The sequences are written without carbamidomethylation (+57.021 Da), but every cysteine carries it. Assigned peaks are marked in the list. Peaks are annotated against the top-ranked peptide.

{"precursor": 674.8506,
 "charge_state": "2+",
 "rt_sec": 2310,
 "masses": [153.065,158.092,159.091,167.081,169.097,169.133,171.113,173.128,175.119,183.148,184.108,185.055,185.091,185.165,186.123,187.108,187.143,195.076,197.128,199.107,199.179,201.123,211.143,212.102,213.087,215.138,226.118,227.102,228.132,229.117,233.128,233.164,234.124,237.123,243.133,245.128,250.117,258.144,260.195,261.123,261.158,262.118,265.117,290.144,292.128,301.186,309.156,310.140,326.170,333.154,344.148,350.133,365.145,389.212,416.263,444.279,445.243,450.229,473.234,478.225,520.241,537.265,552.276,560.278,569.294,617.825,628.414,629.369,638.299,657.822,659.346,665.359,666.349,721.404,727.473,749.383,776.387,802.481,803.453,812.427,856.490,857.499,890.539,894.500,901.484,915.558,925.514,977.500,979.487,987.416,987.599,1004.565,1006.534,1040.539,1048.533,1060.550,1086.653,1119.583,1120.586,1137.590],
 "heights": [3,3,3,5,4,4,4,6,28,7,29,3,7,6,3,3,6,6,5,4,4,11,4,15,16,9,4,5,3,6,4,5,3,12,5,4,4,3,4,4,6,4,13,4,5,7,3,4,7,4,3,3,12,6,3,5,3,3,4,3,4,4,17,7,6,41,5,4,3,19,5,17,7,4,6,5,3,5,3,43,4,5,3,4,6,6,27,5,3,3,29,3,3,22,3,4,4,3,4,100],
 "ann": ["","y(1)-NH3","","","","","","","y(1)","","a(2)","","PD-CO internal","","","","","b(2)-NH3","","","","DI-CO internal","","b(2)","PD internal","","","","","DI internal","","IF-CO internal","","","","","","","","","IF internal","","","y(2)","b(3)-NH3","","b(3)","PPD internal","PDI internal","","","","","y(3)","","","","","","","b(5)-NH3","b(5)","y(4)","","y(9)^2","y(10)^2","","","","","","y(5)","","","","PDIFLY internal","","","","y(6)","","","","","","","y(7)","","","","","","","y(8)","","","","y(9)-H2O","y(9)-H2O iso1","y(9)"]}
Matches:
  NPPDIFLYVDR: 0.99
PTMs: none | Molecular formula: C63H93N15O18 | Calculated monoisotopic mass: 1347.6823 Da | Explained intensity: 55% | Cleavages seen: 10 of 10 | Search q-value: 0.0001 | Observed mass: 1347.687 Da | Stretches of unproven order: none

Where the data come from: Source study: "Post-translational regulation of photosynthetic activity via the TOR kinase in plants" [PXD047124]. The origin of the sample is Nicotiana benthamiana. Experimental condition: material: leaf; treatment: biotin labelling; extract: streptavidin enrichment of biotinylated proteins. enzyme=trypsin. Instrument: Q Exactive, HCD.